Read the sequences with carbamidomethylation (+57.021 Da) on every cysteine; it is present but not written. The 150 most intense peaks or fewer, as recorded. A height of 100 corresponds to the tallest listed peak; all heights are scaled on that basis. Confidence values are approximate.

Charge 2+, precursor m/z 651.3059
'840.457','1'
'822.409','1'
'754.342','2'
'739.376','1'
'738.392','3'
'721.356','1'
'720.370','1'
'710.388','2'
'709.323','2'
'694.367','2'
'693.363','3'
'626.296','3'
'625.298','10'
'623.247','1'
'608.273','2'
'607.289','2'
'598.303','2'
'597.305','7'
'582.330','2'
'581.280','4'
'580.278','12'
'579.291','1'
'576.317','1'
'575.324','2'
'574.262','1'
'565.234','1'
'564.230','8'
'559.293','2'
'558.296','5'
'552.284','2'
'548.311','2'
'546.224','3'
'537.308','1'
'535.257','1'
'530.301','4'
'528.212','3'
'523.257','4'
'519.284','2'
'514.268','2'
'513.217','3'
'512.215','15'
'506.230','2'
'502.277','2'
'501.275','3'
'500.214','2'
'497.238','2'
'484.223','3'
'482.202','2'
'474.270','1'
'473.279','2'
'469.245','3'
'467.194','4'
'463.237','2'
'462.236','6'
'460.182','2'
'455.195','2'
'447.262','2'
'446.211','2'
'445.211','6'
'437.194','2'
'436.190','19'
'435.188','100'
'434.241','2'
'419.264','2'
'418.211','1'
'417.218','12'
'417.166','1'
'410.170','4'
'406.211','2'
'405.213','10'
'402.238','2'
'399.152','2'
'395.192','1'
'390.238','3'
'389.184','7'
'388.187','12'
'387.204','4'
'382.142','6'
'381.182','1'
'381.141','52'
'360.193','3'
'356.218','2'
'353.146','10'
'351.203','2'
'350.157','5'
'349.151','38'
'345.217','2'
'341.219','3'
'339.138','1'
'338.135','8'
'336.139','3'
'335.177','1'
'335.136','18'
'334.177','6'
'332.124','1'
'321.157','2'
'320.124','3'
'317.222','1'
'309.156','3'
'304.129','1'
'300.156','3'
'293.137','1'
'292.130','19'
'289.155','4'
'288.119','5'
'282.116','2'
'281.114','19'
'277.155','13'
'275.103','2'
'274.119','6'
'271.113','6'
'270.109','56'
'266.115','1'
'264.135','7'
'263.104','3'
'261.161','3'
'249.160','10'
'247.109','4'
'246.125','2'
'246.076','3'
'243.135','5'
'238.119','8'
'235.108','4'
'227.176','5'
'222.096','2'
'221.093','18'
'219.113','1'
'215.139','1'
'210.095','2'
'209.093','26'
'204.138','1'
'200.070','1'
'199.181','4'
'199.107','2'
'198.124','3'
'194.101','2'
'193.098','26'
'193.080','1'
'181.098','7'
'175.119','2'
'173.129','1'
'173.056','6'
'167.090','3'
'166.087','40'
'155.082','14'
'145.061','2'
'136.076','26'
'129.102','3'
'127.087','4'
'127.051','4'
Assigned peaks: 166.087 (y1), 281.114 (y2), 338.135 (y3), 435.188 (y4), 564.230 (y5), 221.093 (b2), 349.151 (b3), 512.215 (b4), 625.298 (b5), 263.104 (y2-H2O), 320.124 (y3-H2O), 546.224 (y5-H2O), 332.124 (b3-NH3), 607.289 (b5-H2O), 608.273 (b5-NH3), 720.370 (b6-H2O), 721.356 (b6-NH3), 193.098 (a2), 321.157 (a3), 484.223 (a4), 597.305 (a5), 270.109 (PGD internal), 356.218 (LLE internal), 390.238 (YLL internal), 399.152 (EPGD internal), 405.213 (QYL internal), 455.195 (YQY internal), 519.284 (YLLE internal), 136.076 (imm(Y)), 167.090 (y1 iso1), 194.101 (a2 iso1), 222.096 (b2 iso1), 271.113 (PGD internal iso1), 282.116 (y2 iso1), 339.138 (y3 iso1), 350.157 (b3 iso1), 436.190 (y4 iso1), 437.194 (y4 iso2), 513.217 (b4 iso1), 565.234 (y5 iso1), 598.303 (a5 iso1), 626.296 (b5 iso1)
Proposed peptide: GYQYLLEPGDF
ID confidence: very high
Molecular formula: C62H84N12O19; Intensity explained: 50%; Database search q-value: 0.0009; Source protein: Beta-crystallin B1 (CRYBB1, P53674); Position in protein: 203-213; Specificity: one end was not made by the enzyme

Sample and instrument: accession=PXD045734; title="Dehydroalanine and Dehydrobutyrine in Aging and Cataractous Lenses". Biological source: Homo sapiens. Sample details: material: lens fiber cells; extract: urea-insoluble fraction. The peptides result from digestion with trypsin. Acquisition: HCD on Q Exactive.